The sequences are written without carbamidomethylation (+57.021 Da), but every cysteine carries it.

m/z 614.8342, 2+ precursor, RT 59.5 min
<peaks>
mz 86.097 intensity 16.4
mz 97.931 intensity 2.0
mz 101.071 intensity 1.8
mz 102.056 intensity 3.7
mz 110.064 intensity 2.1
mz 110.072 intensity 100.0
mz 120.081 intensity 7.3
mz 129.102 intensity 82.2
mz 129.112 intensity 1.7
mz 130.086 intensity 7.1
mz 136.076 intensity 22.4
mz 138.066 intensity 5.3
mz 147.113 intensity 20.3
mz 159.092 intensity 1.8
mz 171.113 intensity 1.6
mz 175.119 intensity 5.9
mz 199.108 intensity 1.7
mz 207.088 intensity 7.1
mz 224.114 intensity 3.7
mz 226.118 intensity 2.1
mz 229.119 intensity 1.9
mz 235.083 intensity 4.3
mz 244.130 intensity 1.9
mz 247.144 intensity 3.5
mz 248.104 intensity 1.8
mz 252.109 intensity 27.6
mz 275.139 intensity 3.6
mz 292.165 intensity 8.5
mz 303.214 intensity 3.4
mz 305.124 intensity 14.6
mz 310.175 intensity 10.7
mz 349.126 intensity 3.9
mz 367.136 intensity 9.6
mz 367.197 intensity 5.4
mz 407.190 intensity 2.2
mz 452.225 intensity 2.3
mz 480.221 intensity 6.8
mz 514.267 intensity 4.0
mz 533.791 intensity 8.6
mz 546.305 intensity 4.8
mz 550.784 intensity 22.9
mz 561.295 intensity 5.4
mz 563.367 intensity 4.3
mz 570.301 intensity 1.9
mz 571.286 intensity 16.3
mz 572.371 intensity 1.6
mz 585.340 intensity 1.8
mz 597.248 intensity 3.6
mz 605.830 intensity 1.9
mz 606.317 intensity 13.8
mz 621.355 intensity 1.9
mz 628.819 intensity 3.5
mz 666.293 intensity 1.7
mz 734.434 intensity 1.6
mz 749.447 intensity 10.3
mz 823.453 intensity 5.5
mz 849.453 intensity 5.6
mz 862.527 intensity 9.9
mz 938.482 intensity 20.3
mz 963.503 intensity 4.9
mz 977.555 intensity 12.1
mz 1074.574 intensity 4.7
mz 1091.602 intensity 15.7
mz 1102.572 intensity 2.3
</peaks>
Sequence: HNDIWFIRK, probability 99%
Modifications: none
Error: +2.1 ppm
Matched intensity: 64%
Bonds covered: 8 of 8
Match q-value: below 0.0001
Source protein: HEBP2 protein (NEMVEDRAFT_v1g125664, A7SP48)
Position in protein: 134-142
Protein's organism: Nematostella vectensis
Order not fixed by the main ion series: none
Peak labels:
  147.11 y1
  303.21 y2
  563.37 y4
  749.45 y5
  862.53 y6
  977.56 y7
  1091.60 y8
  546.31 y8++
  252.11 b2
  367.14 b3
  480.22 b4
  666.29 b5
  407.19 b6++
  129.10 y1-H2O
  130.09 y1-NH3
  1074.57 y8-NH3
  235.08 b2-NH3
  349.13 b3-H2O
  224.11 a2
  452.23 a4
  605.83 precursor-H2O++
  606.32 precursor-NH3++
  229.12 internal-DI
  86.10 Imm-L/I
  110.07 Imm-H
  120.08 Imm-F
  129.11 Imm-R
  159.09 Imm-W

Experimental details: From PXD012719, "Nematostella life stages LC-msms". Sample organism: Nematostella vectensis. Enzyme used for proteolysis: trypsin. Fragmentation was carried out by HCD, with Q Exactive as the instrument.